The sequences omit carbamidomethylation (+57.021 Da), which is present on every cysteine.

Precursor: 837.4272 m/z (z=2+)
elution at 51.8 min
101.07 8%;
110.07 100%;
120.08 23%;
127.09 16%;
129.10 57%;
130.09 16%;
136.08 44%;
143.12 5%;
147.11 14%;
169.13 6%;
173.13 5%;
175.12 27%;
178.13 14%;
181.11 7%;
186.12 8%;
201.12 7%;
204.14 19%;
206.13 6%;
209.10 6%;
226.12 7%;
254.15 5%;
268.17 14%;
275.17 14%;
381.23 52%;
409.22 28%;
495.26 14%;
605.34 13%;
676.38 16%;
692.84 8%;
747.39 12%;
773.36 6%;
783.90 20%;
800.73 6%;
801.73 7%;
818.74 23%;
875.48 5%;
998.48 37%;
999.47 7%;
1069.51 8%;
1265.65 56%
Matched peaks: y1 (147.11) | y2 (204.14) | y3 (275.17) | y5 (495.26) | y7 (773.36) | y9 (998.48) | y10 (1069.51) | y12 (1265.65) | b2 (201.12) | b4 (409.22) | b6 (605.34) | b7 (676.38) | y1-H2O (129.10) | y1-NH3 (130.09) | y2-H2O (186.12) | b3-H2O (254.15) | a2 (173.13) | a4 (381.23) | AH-CO internal (181.11) | AH internal (209.10) | PQ internal (226.12) | PVA internal (268.17) | immonium Q (101.07) | immonium H (110.07) | immonium F (120.08) | immonium Y (136.08)
Suggested sequence: LSAHPVAPQMFGYAGK (0.99)
Modified residues: none
Elemental formula: C77H116N20O20S
Theoretical neutral mass: 1672.8395 Da
Mass error: +0.2 ppm
Source protein: Sterol carrier protein 2 (SCP2, P22307)

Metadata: The material is from Homo sapiens. Experimental condition: material: liver tissue; method: LC-MS/MS, Q Exactive HF. MS2 fragmentation method: HCD.